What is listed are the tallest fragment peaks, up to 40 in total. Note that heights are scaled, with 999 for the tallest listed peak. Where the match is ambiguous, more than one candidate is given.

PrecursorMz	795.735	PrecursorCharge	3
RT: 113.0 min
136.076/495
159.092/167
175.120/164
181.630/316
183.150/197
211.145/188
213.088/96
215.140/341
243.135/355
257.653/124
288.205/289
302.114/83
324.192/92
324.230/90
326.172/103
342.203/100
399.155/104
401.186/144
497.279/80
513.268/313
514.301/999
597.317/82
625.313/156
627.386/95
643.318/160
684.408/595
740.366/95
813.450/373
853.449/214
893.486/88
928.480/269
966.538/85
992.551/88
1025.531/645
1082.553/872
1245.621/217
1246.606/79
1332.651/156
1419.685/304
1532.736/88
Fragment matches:
y4 514.30
y10 1082.55
y9 1025.53
y6 684.41
imm Y 136.08
y7 813.45
b2 243.14
a2 215.14
y9^2 513.27
y13 1419.69
y2 288.21
y8 928.48
y11 1245.62
b7 853.45
internal PI-CO 183.15
internal PI 211.15
imm W 159.09
y1 175.12
b5 643.32
y12 1332.65
internal VWD 401.19
y4^2 257.65
internal GPDE 399.16
internal DPI 326.17
b3 342.20
internal DP 213.09
y5 627.39
b6 740.37
b3-H2O 324.19
internal PII 324.23
b8 966.54
internal WD 302.11
y4-NH3 497.28
Best match: ELVWDPIISSYGPDEGLPELR
Est. probability: 99%
Modified residues: none
Molecular formula: C109H165N25O35
Monoisotopic mass: 2384.1900 Da
Matched intensity: 91%
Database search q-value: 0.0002
Precursor neutral mass: 2384.183 Da
Residues whose order the peaks leave open: E1-L2, W4-D5, P18-E19

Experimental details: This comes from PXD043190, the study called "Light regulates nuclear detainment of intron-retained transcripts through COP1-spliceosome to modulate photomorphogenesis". Sample species: Arabidopsis thaliana. Conditions of this sample: genotype: DCS3 overexpression (HA tag); treatment: immunoprecipitation bait DCS3 (HA tag). The digestion used trypsin. Spectra were acquired by HCD fragmentation; the instrument was Orbitrap Fusion.